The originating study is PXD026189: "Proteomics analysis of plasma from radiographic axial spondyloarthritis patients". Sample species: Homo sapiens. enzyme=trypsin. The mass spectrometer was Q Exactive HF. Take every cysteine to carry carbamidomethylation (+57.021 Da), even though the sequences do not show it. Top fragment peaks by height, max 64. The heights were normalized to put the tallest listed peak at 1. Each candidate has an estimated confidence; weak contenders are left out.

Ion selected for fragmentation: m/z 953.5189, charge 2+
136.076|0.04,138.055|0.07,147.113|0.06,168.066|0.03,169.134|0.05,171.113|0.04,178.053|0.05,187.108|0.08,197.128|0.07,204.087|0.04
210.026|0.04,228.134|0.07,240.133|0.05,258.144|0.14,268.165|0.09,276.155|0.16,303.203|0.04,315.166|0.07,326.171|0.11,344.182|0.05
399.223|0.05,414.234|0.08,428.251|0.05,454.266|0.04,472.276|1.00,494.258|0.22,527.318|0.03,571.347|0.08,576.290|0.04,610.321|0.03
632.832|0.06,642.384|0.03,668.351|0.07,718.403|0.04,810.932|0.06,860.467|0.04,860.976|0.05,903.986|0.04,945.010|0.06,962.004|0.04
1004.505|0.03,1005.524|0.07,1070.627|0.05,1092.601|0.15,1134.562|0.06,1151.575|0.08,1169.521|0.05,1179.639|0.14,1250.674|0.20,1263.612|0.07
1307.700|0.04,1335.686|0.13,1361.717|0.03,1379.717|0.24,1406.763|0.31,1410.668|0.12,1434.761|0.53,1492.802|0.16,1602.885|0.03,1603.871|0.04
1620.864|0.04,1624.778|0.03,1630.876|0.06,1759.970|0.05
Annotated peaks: no ion series assigned
Top hit: unidentified
Observed mass: 1905.023 Da